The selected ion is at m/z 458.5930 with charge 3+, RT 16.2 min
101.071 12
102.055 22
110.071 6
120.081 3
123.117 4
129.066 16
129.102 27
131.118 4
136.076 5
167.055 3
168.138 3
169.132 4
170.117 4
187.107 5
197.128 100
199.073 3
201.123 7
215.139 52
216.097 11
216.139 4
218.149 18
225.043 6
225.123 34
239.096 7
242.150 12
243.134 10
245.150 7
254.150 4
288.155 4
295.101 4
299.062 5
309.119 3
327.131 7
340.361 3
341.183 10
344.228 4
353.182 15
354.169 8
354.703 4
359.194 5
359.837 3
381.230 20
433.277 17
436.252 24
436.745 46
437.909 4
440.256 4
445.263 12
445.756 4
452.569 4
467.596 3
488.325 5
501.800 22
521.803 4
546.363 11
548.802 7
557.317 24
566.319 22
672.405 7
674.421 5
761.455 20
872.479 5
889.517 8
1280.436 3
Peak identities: y2 = 218.149 | y4 = 433.277 | y5 = 546.363 | y6 = 674.421 | y7 = 761.455 | y7++ = 381.230 | y8 = 889.517 | y8++ = 445.263 | y9++ = 501.800 | y10++ = 566.319 | b2 = 243.134 | y2-NH3 = 201.123 | y8-NH3 = 872.479 | y8-H2O++ = 436.252 | y8-NH3++ = 436.745 | y10-H2O++ = 557.317 | b2-H2O = 225.123 | b3-H2O = 354.169 | a1 = 102.055 | a2 = 215.139 | internal QS = 216.097 | internal LQ = 242.150 | internal SKK = 344.228 | imm(Q) = 101.071
ID: EIELQSQLSKKA
How sure: 0.99
Not ruled out: -
PTMs: none
Formula: C59H104N16O21
Precursor mass error: +0.7 ppm
Explained intensity: 57%
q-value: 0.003
Peptide ends: one end was not made by the enzyme
Stretches of unproven order: E1-I2, S9-K10, K11-A12

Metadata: Sampled organism(s): Homo sapiens. Sample conditions: material: sperm; extract: acid-extracted protamines, gel bands of protamine 1 and 2. Digestion protease: chymotrypsin. The instrument was Orbitrap Fusion Lumos.